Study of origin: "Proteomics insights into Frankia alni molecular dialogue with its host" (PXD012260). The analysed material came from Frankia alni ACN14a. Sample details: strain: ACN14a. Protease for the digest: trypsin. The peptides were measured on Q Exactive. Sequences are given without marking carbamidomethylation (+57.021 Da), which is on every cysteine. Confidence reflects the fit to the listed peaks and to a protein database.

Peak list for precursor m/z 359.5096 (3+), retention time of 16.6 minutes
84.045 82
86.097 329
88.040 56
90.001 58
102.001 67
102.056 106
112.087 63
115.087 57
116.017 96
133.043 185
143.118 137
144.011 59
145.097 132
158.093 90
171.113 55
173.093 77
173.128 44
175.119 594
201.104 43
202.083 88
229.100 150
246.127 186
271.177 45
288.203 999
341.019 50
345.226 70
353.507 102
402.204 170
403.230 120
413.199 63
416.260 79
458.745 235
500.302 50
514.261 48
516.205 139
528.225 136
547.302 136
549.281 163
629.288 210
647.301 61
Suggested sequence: CLRDEDLR
Estimated confidence: very strong
Calculated mass: 1075.5080 Da; Precursor mass error: -1.0 ppm; Share of listed intensity explained: 71%; Bonds covered: 6 of 7; From protein: Aspartate--tRNA(Asp/Asn) ligase (aspS, Q0RRF5); Location: 238-245; Species: Frankia alni; Precursor neutral mass: 1075.507 Da
Assigned peaks:
84.045 82 immonium E-H2O
86.097 329 immonium L/I
88.040 56 immonium D
90.001 58 unknown
102.001 67 unknown
102.056 106 immonium E
112.087 63 immonium R-NH3
115.087 57 unknown
116.017 96 unknown
133.043 185 a_1
143.118 137 unknown
144.011 59 unknown
145.097 132 unknown
158.093 90 y_1-NH3
171.113 55 unknown
173.093 77 unknown
173.128 44 unknown
175.119 594 y_1
201.104 43 unknown
202.083 88 unknown
229.100 150 unknown
246.127 186 a_2
271.177 45 y_2-NH3
288.203 999 y_2
341.019 50 unknown
345.226 70 unknown
353.507 102 precursor-H2O³⁺
402.204 170 y_6²⁺
403.230 120 y_3
413.199 63 b_3-NH3
416.260 79 unknown
458.745 235 y_7²⁺
500.302 50 unknown
514.261 48 y_4-H2O
516.205 139 RDED internal
528.225 136 b_4-NH3
547.302 136 unknown
549.281 163 unknown
629.288 210 y_5-H2O
647.301 61 y_5